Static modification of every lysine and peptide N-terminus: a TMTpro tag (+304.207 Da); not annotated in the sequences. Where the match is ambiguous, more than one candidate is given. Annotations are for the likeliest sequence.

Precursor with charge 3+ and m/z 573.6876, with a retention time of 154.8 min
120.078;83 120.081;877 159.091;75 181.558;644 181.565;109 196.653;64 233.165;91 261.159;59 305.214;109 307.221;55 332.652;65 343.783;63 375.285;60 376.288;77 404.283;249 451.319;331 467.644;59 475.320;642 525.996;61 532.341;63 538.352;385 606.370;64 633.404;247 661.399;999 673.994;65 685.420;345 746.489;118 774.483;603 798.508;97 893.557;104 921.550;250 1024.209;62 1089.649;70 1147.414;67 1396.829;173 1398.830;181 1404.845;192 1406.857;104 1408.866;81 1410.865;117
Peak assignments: y1 +K (451.319); y2 +S (538.352); y3 +F (685.420); y4 +L (798.508); b1 +V (404.283); b2 +A (475.320); b3 +W (661.399); b4 +L (774.483); b5 +F (921.550); a1 (376.288); a3 (633.404); a4 (746.489); a5 (893.557); internal-LF-CO (233.165); internal-LF (261.159); imm. F (120.081); imm. W (159.091); cleaved tag (305.214)
Putative IDs: {"VAWLFLFSK": 0.99}
Mods: only the fixed ones
Elemental formula: C74[13C]14H133N13[15N]4O17
Calculated mass: 1718.0416 Da
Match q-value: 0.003
From protein: Very long chain fatty acid elongase 1 (ELOVL1, Q9BW60)
Position in protein: 110-118
Residues the ladder does not order: none

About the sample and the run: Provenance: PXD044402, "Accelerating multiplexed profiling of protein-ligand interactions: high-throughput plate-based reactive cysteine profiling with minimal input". Taxonomy: Homo sapiens. Experimental condition: strain: HEK293T; material: cell lysate; extract: DBIA-labelled cysteine peptides, streptavidin enrichment. Cleavage enzyme: trypsin. Fragmentation by HCD; spectra measured on Orbitrap Eclipse.